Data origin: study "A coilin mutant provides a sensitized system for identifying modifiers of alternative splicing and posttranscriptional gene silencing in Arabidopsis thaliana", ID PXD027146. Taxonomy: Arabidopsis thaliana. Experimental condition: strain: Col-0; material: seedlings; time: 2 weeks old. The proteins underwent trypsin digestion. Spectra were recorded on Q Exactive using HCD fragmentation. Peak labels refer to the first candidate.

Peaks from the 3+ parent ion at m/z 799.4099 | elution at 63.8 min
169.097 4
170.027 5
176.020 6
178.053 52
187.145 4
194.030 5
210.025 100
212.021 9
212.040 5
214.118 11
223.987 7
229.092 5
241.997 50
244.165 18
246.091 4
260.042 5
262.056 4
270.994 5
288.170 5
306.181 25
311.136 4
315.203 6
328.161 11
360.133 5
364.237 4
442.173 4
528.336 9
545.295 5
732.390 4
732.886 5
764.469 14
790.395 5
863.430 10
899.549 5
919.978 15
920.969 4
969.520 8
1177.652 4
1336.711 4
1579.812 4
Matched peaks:
y2: 244.165
y3: 315.203
y5: 545.295
y8: 899.549
y10: 1177.652
y13^2: 732.390
y15^2: 863.430
y16^2: 919.978
y17^2: 969.520
b2: 214.118
b3: 328.161
b3-NH3: 311.136
b4-NH3: 442.173
int(NNM): 360.133
y13^2+i: 732.886
Candidates: {"VNNMVLFDQGTYDKLLTEAPK": "confident, 99%"}
Modifications: none | Molecular formula: C107H170N26O34S | Monoisotopic mass: 2395.2093 Da | Precursor error: -0.6 ppm | Share of listed intensity explained: 25% | Stretches of unproven order: V1-N2, F7-D8, Q9-T11, Y12-D13, K14-L16, T17-E18, P20-K21